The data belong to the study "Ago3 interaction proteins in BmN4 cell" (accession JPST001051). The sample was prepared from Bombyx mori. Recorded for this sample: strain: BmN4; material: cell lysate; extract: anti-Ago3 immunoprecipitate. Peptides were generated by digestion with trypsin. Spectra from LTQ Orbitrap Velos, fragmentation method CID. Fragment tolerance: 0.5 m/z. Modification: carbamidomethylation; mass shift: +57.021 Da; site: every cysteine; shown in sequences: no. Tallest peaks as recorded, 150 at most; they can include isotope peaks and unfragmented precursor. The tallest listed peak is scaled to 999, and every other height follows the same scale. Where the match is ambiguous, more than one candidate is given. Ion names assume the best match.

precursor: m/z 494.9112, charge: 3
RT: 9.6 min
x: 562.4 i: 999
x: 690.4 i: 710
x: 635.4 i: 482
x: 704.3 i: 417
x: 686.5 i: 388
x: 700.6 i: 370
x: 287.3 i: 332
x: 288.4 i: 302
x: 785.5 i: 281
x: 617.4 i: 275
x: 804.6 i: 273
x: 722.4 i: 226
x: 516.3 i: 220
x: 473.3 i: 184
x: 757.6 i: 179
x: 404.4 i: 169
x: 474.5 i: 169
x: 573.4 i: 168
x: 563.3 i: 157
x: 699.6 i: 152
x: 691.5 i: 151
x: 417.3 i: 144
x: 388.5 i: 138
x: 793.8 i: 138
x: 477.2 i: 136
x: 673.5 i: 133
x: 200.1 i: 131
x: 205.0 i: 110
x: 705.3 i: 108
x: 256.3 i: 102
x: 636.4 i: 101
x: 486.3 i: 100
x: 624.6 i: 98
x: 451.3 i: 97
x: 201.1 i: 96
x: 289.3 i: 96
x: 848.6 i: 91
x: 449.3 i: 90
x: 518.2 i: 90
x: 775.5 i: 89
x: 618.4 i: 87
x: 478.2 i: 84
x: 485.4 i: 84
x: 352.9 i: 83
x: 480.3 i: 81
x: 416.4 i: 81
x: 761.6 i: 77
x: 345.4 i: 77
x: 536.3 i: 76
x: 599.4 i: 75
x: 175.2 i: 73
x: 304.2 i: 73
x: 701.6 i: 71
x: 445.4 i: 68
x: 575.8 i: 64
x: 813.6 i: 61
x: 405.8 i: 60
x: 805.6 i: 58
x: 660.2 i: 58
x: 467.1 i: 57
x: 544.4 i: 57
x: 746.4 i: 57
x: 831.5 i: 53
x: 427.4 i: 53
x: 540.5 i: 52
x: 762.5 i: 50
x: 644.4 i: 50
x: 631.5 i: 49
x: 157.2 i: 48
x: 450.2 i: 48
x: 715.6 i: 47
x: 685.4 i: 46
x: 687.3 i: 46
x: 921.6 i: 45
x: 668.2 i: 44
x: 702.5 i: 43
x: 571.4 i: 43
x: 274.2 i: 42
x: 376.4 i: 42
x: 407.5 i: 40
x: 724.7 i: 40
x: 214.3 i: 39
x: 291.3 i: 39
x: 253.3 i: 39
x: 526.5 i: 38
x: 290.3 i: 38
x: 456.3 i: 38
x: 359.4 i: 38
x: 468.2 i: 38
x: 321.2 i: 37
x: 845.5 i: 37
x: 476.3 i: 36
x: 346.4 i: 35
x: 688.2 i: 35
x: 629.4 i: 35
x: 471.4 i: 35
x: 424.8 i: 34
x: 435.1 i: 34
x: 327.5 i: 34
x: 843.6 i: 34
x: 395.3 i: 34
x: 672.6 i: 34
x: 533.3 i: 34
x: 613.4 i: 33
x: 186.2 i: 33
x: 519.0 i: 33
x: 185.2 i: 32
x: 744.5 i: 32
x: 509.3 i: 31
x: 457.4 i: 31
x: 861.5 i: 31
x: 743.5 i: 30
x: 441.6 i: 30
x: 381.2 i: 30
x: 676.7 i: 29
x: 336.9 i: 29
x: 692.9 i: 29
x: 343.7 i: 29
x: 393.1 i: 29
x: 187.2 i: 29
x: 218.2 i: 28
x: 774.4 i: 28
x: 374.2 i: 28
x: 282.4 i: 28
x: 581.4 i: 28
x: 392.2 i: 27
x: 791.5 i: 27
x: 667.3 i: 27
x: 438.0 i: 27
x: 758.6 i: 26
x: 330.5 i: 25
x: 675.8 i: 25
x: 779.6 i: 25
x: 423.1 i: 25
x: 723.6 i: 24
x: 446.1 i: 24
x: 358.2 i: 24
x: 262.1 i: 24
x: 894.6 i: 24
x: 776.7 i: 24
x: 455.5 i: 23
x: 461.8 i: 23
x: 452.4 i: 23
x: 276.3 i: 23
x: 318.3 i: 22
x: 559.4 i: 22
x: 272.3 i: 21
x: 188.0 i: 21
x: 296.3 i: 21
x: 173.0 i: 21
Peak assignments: 218.2 -> y2+, 352.9 -> b7-H2O++, 404.4 -> y4+, 449.3 -> b4+, 536.3 -> b5+, 562.4 -> y6+, 563.3 -> y6+ M+1, 635.4 -> b6+, 636.4 -> b6+ M+1, 690.4 -> y7+, 691.5 -> y7+ M+1, 704.3 -> b7-H2O+, 705.3 -> b7-H2O+ M+1, 722.4 -> b7+, 723.6 -> b7+ M+1, 761.6 -> y8+, 848.6 -> y9+
Peptide matches:
#1 MSETSVSAQASSVAK - firm
PTMs: none; Theoretical neutral mass: 1481.7032 Da; Error: +5.8 ppm; Cleavages seen: 8 of 14; Protein: Piwi-like protein Ago3 (AGO3, A9ZSZ2); Protein positions: 139-153; Precursor neutral mass: 1481.712 Da